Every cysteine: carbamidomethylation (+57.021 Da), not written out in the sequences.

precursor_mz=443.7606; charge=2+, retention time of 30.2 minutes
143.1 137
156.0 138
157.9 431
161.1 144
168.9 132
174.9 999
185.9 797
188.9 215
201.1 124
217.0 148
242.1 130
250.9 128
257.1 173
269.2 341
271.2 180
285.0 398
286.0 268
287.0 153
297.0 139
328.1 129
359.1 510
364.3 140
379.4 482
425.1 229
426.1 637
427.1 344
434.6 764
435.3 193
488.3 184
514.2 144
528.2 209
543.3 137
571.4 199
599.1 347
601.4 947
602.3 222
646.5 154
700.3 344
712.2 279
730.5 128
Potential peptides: {"ERLEALR": "99%"}
Molecular formula: C37H67N13O12
Theoretical neutral mass: 885.5032 Da
Precursor mass error: +3.9 ppm
Share of listed intensity explained: 43%
Source protein: Glutamate--tRNA ligase (gltX, Q8XBN2)
Location: 103-109
Organism: Escherichia coli
Order taken from the database: none
Assigned peaks:
174.9,y(1)
601.4,y(5)
434.6,p-H2O 2+
359.1,y(3)
379.4,y(6) 2+
599.1,b(5)
712.2,b(6)
602.3,y(5) isotope
528.2,b(4)
488.3,y(4)
271.2,y(2)-NH3

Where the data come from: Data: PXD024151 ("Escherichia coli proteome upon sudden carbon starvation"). The sample material stems from Escherichia coli. Sample conditions: material: cells. The enzyme used for digestion was trypsin. Fragmentation was carried out by CID, with LTQ Orbitrap Elite as the instrument. Low-resolution MS/MS; allow 0.5 m/z on fragment masses.